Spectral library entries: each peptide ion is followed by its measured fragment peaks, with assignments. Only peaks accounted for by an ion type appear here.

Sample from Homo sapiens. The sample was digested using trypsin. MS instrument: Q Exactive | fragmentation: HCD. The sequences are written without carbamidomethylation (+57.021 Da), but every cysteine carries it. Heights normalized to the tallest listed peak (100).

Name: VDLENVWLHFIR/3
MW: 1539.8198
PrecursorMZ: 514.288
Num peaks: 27
110.072 10 immonium H
120.082 18 immonium F
159.094 22 immonium W
175.120 36 y1
186.127 18 int. NV-CO
187.110 38 a2
201.126 48 int. DL-CO
214.122 8 int. NV
215.105 44 b2
229.120 23 int. DL
243.135 16 int. LE
244.095 18 int. EN
288.203 11 y2
357.182 21 int. LEN
435.277 30 y3
436.263 18 y6++
456.252 8 int. LENV
542.812 16 y8++
571.283 9 b5
572.340 64 y4
598.821 16 y9-NH3++
607.337 13 y9++
685.415 64 y5
721.389 11 y11++
871.503 100 y6
970.562 20 y7
1084.603 29 y8
Chance of being right: 0.99

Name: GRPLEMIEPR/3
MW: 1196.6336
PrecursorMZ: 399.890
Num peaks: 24
84.046 14 immonium E-H2O
86.097 100 immonium L/I
102.056 20 immonium E
104.054 43 immonium M
158.095 5 y1-NH3
175.121 26 y1
183.152 15 int. PL-CO
197.105 8 b2-NH3
211.147 8 int. PL
214.134 10 b2
215.143 4 int. LE-CO
243.139 5 int. LE
255.148 11 y2-NH3
272.175 83 y2
277.163 9 b5++
383.208 9 y3-H2O
396.275 5 a4
424.274 19 b4
514.304 35 y4
525.321 11 a5
553.316 56 b5
645.347 20 y5
656.367 9 a6
684.360 28 b6
Chance of being right: 0.99